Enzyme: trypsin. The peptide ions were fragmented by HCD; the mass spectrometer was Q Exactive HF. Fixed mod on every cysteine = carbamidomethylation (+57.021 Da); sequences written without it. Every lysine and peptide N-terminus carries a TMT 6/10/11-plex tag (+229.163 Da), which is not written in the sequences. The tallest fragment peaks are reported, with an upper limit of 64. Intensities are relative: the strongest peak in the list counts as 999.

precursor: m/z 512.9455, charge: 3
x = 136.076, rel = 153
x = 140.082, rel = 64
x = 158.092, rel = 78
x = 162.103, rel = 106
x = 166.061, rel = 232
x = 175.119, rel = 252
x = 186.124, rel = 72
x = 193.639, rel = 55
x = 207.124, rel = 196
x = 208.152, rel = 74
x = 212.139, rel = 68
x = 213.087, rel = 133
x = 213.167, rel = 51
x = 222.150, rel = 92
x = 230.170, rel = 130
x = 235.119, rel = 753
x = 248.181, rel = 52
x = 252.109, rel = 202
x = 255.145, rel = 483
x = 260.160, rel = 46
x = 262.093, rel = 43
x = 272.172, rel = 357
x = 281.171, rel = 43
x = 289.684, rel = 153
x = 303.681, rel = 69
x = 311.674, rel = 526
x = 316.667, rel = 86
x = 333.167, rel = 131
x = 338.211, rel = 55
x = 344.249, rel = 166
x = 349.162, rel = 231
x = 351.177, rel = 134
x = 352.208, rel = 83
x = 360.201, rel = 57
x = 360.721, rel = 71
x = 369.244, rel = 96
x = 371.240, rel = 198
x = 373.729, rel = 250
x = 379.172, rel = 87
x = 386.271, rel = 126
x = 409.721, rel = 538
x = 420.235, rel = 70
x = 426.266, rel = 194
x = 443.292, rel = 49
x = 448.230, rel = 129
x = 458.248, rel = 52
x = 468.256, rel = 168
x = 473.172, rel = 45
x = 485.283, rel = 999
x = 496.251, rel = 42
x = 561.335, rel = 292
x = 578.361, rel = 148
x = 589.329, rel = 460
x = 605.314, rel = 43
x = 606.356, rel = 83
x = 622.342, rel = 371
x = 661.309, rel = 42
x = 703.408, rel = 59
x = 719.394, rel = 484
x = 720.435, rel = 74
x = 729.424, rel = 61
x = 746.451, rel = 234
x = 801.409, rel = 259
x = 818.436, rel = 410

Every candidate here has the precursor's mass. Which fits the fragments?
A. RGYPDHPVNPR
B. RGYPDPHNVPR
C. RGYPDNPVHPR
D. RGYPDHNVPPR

The peptide is RGYPDPHNVPR (B).

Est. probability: 0.99
Peak labels: y1 (175.119); y2 (272.172); y3 (371.240); y3^2 (186.124); y4 (485.283); y5 (622.342); y5^2 (311.674); y6 (719.394); y6^2 (360.201); b1 (386.271); b1^2 (193.639); b2 (443.292); b2^2 (222.150); b3 (606.356); b3^2 (303.681); b4 (703.408); b4^2 (352.208); b5 (818.436); b5^2 (409.721); b6^2 (458.248); y1-NH3 (158.092); y2-NH3 (255.145); y4-NH3 (468.256); y5-NH3 (605.314); b2-NH3 (426.266); b3-NH3 (589.329); b5-NH3 (801.409); a3 (578.361); internal PH-CO (207.124); internal PD (213.087); internal PH (235.119); internal HN (252.109); internal PHN (349.162); internal HNV (351.177); internal PHNV (448.230); immonium Y (136.076); intact tag (230.170)